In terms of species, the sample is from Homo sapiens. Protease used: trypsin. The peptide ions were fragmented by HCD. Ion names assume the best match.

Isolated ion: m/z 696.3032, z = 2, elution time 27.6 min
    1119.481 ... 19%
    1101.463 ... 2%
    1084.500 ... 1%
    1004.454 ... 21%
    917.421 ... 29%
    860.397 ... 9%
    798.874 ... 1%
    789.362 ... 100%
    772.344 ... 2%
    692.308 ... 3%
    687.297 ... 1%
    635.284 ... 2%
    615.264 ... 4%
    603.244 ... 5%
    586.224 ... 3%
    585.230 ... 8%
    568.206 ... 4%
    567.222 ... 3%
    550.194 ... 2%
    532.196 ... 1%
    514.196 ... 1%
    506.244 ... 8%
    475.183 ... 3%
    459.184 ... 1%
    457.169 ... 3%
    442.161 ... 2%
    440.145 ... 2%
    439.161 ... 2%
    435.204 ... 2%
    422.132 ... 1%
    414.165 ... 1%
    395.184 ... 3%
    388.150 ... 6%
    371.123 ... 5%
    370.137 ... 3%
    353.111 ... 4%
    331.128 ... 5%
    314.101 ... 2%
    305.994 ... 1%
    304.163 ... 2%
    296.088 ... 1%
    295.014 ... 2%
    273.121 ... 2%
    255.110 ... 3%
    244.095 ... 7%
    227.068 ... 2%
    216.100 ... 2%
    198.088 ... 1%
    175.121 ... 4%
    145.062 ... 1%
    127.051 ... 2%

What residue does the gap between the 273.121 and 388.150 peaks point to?
A gap of 115.029 fits aspartate (D), residue mass 115.027.

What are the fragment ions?
175.121 y1 +R; 304.163 y2 +E; 435.204 y3 +M; 506.244 y4 +A; 635.284 y5 +E; 692.308 y6 +G; 789.362 y7 +P; 395.184 y7 2+; 860.397 y8 +A; 917.421 y9 +G; 1004.454 y10 +S; 1119.481 y11 +D; 145.062 b2 +GS; 273.121 b3 +Q; 388.150 b4 +D; 475.183 b5 +S; 603.244 b7 +GA; 1101.463 y11-H2O; 615.264 y12-H2O 2+; 127.051 b2-H2O; 255.110 b3-H2O; 370.137 b4-H2O; 371.123 b4-NH3; 457.169 b5-H2O; 514.196 b6-H2O; 585.230 b7-H2O; 687.297 parent-H2O 2+; 198.088 int. SQ-H2O; 216.100 int. SQ; 244.095 int. QD; 331.128 int. SQD

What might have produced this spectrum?
GSQDSGAPGEAMER
Posterior probability: 0.99

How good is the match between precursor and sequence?
The calculated value is m/z 696.2964, and the resulting error is +9.7 ppm.

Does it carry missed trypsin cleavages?
Missed cleavages: none.

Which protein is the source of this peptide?
Regulator of nonsense transcripts 3A (UPF3A, Q9H1J1), residues 400 to 413.

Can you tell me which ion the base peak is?
Ion: y7. m/z: 789.362. Corresponds to the last 7 residues (PGEAMER), charge 1+.